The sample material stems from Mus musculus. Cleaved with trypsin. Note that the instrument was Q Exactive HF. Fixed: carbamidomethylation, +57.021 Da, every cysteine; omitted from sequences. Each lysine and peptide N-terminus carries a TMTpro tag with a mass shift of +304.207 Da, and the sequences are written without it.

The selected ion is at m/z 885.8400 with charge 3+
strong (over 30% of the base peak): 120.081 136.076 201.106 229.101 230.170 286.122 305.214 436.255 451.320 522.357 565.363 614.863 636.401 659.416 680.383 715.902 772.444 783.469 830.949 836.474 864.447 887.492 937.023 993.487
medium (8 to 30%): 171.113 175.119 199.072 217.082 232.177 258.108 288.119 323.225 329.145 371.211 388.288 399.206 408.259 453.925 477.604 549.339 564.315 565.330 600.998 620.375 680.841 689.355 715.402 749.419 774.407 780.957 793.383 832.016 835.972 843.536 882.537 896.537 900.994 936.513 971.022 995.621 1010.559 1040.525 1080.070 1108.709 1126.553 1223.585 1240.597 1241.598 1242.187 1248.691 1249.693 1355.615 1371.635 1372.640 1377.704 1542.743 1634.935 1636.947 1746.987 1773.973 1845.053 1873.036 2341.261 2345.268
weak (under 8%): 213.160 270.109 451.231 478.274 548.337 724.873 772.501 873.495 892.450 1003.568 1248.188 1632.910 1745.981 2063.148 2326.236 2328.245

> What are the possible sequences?
MLAEDELRDAVLLVFANK
How sure: 99%

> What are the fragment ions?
{"451.320": "y1", "565.363": "y2", "636.401": "y3", "783.469": "y4", "882.537": "y5", "995.621": "y6", "1108.709": "y7", "832.016": "y12^2", "896.537": "y13^2", "436.255": "b1", "549.339": "b2", "620.375": "b3", "749.419": "b4", "864.447": "b5", "993.487": "b6", "1377.704": "b9", "689.355": "b9^2", "724.873": "b10^2", "774.407": "b11^2", "830.949": "b12^2", "1773.973": "b13", "887.492": "b13^2", "1873.036": "b14", "937.023": "b14^2", "1010.559": "b15^2", "548.337": "y2-NH3", "680.841": "b9-NH3^2", "408.259": "a1", "1745.981": "a13", "1845.053": "a14", "120.081": "F immonium", "305.214": "cleaved tag", "1746.987": "a13 M+1"}

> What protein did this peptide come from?
ADP-ribosylation factor 1 (Arf1, P84078), residues 110 to 127; number of other genes with the same peptide: 1.